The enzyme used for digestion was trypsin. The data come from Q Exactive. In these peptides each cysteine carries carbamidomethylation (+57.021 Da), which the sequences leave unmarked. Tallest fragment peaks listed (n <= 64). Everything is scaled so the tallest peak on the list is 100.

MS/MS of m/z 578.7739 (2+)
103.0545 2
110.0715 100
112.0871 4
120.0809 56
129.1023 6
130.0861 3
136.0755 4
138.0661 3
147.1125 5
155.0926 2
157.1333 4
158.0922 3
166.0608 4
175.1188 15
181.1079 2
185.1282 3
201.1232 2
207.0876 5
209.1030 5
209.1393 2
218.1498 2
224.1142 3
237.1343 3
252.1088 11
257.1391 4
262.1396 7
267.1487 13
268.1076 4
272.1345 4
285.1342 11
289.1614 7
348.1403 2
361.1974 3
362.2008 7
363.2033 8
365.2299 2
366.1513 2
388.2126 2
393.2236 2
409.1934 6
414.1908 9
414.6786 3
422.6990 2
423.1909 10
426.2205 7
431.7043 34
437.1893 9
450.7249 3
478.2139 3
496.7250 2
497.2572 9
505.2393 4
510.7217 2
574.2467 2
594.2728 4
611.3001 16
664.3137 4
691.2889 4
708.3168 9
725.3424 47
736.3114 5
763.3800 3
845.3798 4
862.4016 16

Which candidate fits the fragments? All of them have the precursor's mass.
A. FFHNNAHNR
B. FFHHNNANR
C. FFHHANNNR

(A)
Matching the b and y ions to the spectrum gives 9 for A, 7 for B and 7 for C.

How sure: 99%
Fragment matches: 110.0715 imm H, 120.0809 imm F, 725.3424 y6, 431.7043 y7(2+), 862.4016 y7, 611.3001 y5, 175.1188 y1, 267.1487 a2, 285.1342 FH internal, 252.1088 HN internal, 423.1909 y7-17(2+), 708.3168 y6-17, 497.2572 y4, 437.1893 HNNA internal, 414.1908 b3-18, 289.1614 y2, 426.2205 y3, 409.1934 y3-17, 209.1030 AH internal, 272.1345 y2-17, 594.2728 y5-17, 845.3798 y7-17, 505.2393 y8(2+), 257.1391 FH-28 internal, 112.0871 imm R-17, 158.0922 y1-17, 224.1142 HN-28 internal, 496.7250 y8-17(2+), 181.1079 AH-28 internal, 366.1513 HNN internal